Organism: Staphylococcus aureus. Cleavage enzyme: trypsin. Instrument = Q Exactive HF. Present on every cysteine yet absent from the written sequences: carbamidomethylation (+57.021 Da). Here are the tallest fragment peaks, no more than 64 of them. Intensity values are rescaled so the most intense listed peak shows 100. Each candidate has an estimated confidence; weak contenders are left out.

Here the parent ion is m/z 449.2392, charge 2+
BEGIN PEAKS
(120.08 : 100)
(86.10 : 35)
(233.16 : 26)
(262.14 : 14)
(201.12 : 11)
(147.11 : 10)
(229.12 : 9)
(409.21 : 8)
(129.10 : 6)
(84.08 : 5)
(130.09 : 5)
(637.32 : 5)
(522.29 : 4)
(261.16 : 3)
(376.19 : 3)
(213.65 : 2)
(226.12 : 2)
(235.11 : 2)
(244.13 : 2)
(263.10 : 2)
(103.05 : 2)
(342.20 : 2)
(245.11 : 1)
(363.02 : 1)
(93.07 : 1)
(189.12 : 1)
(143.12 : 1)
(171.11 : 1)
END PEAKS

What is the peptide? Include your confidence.
FLDLFDK
How sure: near certain, 99%

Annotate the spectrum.
y1 (147.11), y2 (262.14), y3 (409.21), y4 (522.29), y5 (637.32), b2 (261.16), b3 (376.19), y1-H2O (129.10), y1-NH3 (130.09), y2-H2O (244.13), y2-NH3 (245.11), a2 (233.16), LD-CO internal (201.12), LD internal (229.12), FD-CO internal (235.11), FD internal (263.10), LDL internal (342.20), immonium K-NH3 (84.08), immonium L/I (86.10), immonium F (120.08)